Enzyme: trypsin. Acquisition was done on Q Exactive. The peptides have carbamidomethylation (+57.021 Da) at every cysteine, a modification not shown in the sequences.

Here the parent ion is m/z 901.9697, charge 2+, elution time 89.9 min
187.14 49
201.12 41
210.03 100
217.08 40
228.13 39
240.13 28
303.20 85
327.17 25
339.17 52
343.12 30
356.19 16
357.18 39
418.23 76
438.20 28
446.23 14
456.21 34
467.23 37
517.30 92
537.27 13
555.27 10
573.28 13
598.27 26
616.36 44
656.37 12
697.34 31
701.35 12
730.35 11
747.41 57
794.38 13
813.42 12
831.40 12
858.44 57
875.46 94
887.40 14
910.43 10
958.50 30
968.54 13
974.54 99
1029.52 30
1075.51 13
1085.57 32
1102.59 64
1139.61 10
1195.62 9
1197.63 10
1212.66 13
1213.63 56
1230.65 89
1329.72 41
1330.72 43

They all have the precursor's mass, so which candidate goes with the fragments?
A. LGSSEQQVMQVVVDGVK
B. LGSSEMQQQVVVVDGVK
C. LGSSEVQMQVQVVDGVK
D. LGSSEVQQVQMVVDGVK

D
Matched b and y ions by option: 6 for A, 5 for B, 9 for C and 12 for D.

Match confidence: confident, 99%
What each peak is: 974.54 is y9, 875.46 is y8, 517.30 is y5, 1230.65 is y11, 303.20 is y3, 418.23 is y4, 1102.59 is y10, 858.44 is y8-NH3, 747.41 is y7, 1213.63 is y11-NH3, 339.17 is internal EVQ-H2O, 616.36 is y6, 1330.72 is y12 iso1, 1329.72 is y12, 217.08 is internal SE, 228.13 is internal VQ, 357.18 is internal EVQ, 456.21 is b5-H2O, 1085.57 is y10-NH3, 240.13 is b3-H2O, 327.17 is b4-H2O, 356.19 is internal VQQ, 573.28 is b6, 701.35 is b7, 555.27 is b6-H2O